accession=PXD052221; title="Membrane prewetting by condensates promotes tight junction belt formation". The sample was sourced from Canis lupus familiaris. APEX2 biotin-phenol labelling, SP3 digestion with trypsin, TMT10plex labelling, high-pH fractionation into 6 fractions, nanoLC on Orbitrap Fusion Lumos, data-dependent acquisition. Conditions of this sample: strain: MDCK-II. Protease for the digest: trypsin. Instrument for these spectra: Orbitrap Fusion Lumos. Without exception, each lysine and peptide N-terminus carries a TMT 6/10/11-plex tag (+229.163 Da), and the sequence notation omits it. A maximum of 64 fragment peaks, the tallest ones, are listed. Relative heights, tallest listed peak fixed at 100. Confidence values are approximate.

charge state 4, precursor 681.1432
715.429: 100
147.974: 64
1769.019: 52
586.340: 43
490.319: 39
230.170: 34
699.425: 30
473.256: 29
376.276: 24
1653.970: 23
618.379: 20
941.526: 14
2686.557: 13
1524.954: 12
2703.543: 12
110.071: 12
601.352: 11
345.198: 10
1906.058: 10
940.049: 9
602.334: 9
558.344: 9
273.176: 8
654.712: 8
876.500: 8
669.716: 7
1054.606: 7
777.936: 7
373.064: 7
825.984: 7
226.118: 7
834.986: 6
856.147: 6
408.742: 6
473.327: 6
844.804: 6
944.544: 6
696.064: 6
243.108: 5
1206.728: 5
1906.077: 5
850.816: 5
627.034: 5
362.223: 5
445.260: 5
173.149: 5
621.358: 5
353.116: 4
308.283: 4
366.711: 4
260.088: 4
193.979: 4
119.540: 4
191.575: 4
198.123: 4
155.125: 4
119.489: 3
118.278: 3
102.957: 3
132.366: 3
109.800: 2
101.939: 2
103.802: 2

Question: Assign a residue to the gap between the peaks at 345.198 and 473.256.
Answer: The gap is 128.058, which matches glutamine (Q), residue mass 128.059.

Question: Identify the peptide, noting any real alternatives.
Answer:
1. DQLIQNLLKEDHTPQNK - confident, 99%

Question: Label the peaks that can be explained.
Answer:
mz,ion
376.28,y1
490.32,y2
618.38,y3
715.43,y4
408.74,y5^2+
777.94,y9^2+
345.20,b1
473.26,b2
586.34,b3
699.43,b4
941.53,b6
1054.61,b7
1524.95,b9
1769.02,b11
1906.08,b12
669.72,b13^3+
601.35,y3-NH3
876.50,b11-NH3^2+
944.54,b12-H2O^2+
445.26,a2
558.34,a3
198.12,int. PQ-CO
226.12,int. PQ
243.11,int. QN
602.33,int. KED
110.07,immonium H
230.17,cleaved tag

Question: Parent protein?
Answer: L-lactate dehydrogenase (LDHA, A0A8C0PCN9), residues 65 to 81 (not unique: other genes encoding it, 1).